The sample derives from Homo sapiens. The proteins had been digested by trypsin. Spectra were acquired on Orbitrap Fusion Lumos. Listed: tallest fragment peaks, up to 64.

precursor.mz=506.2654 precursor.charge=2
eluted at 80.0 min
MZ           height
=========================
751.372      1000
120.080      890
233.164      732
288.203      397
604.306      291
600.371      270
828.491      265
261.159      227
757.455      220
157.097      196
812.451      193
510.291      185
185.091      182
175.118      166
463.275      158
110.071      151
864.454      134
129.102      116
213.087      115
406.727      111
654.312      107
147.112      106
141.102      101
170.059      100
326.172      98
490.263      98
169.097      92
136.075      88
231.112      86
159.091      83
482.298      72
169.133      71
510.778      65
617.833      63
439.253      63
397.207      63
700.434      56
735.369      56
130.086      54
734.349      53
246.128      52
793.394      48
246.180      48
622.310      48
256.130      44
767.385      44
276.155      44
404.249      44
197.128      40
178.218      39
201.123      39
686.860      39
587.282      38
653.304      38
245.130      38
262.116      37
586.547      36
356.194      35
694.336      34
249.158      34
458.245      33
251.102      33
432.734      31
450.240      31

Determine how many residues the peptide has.
The peptide is 8 residues long.

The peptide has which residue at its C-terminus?
The residue is arginine (R).

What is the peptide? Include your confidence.
FLFNSDLR (prob. 0.99)

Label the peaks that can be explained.
120.080: immonium F
175.118: y1
233.164: a2
261.159: b2
262.116: int FN
288.203: y2
432.734: y7^2+
490.263: y4
587.282: y5-17
604.306: y5
734.349: y6-17
751.372: y6
864.454: y7

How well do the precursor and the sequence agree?
Since the calculated m/z is 506.2665, the error works out to -2.3 ppm.

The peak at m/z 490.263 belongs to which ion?
The peak at m/z 490.263 is y4: the last 4 residues (SDLR), charge 1+.

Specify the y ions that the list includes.
y1, y2, y4, y5, y6 and y7.